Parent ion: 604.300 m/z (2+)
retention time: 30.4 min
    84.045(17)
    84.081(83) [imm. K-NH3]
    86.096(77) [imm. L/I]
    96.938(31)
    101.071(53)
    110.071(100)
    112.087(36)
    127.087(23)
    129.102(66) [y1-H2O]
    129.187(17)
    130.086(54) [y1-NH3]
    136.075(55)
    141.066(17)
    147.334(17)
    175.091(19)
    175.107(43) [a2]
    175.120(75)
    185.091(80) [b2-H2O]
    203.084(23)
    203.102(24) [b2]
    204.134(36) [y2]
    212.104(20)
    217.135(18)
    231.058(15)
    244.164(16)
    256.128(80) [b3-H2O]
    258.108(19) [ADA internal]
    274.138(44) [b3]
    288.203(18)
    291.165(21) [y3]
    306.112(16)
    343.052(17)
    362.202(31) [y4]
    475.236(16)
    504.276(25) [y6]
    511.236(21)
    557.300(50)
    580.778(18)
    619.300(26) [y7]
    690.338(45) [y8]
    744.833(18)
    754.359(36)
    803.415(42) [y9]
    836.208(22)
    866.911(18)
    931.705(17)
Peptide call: TTAMLADAAASGK (prob. 99%)
PTMs: none
Theoretical neutral mass: 1206.5914 Da
Intensity explained: 49%
Backbone bonds with an ion: 9 of 12
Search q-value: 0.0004
Protein match: Cupin type-2 domain-containing protein (NITMOv2_2868, A0A0K2GEI9)
Position in protein: 281-293
Organism: Nitrospira moscoviensis
Order not shown by the fragments: G12-K13

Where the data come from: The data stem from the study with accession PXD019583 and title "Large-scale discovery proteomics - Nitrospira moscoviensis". The material is from Nitrospira moscoviensis. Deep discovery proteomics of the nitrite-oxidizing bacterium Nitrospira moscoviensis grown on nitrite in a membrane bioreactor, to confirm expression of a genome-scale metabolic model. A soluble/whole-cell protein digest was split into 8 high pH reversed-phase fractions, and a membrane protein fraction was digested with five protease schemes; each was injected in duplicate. Protease for the digest: trypsin. Data were collected on Q Exactive.